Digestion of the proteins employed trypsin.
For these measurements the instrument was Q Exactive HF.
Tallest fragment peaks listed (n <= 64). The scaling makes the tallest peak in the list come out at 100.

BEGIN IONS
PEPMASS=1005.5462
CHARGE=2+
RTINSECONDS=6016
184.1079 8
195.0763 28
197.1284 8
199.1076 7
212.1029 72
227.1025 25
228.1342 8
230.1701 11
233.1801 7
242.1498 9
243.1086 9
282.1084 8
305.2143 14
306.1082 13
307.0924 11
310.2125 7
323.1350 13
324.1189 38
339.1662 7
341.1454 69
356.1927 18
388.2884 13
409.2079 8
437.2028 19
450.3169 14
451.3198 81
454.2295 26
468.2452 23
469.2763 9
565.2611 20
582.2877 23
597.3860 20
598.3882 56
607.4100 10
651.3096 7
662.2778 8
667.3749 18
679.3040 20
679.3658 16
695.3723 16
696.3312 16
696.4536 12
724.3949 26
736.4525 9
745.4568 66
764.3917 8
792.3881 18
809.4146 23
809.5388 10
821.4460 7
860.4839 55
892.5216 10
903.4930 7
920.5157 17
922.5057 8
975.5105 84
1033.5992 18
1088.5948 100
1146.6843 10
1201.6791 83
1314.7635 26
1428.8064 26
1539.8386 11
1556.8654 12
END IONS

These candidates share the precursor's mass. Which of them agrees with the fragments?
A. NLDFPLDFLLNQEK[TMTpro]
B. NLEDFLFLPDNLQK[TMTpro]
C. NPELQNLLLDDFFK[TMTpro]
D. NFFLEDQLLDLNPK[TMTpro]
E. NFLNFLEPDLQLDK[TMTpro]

C, sequence NPELQNLLLDDFFK[TMTpro].

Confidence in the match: high
Labelled peaks:
- a2, 184.1079
- b2-17, 195.0763
- PE-28 internal, 199.1076
- b2, 212.1029
- PE internal, 227.1025
- NL internal, 228.1342
- LQ internal, 242.1498
- QN internal, 243.1086
- cleaved tag, 305.2143
- b3-18, 323.1350
- b3-17, 324.1189
- b3, 341.1454
- LQN internal, 356.1927
- b4-17, 437.2028
- y1, 451.3198
- b4, 454.2295
- PELQ internal, 468.2452
- LQNL internal, 469.2763
- b5-17, 565.2611
- b5, 582.2877
- y2, 598.3882
- b6-17, 679.3040
- PELQNL internal, 695.3723
- b6, 696.3312
- y3, 745.4568
- b7-17, 792.3881
- b7, 809.4146
- y4, 860.4839
- b8, 922.5057
- y5, 975.5105
- y6, 1088.5948
- y7, 1201.6791
- y8, 1314.7635
- y9, 1428.8064
- y10-17, 1539.8386
- y10, 1556.8654